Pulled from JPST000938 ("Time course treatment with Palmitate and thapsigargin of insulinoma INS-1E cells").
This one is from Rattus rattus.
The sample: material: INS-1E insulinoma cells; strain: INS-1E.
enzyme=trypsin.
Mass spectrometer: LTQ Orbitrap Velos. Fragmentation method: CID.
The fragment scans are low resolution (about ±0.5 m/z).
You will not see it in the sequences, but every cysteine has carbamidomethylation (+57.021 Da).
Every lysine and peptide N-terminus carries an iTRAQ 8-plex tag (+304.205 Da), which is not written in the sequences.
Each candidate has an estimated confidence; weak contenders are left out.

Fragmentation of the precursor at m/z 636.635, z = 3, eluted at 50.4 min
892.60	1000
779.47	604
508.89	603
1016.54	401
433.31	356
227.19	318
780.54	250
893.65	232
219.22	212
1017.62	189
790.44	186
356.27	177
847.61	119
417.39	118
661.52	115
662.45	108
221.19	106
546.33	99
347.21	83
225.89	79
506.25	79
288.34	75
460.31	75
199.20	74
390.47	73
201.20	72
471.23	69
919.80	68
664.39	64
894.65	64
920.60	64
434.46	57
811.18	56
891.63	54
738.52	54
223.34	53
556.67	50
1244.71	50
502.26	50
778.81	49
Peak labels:
y2	288.34
y3	417.39
b1	433.31
b1 iso1	434.46
y7(2+)	460.31
y8(2+)	508.89
y4	546.33
y5	661.52
b3	664.39
y12(2+)	738.52
b4	779.47
b4 iso1	780.54
y6	790.44
b11(2+)	811.18
b5	892.60
b5 iso1	893.65
y8	1016.54
y8 iso1	1017.62
y10	1244.71
Peptide: QCADLPEEDEELR (confident)
Modified residues: only the fixed ones
Elemental formula: C71[13C]7H126N21[15N]O31S
Calculated monoisotopic mass: 1906.8885 Da
Intensity explained: 69%
Bonds covered: 10 of 12
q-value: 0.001
Protein: Vacuolar protein sorting-associated protein 18 homolog (Vps18, F7F0E9)
Neutral mass: 1906.883 Da
Order taken from the database: C2-A3, L12-R13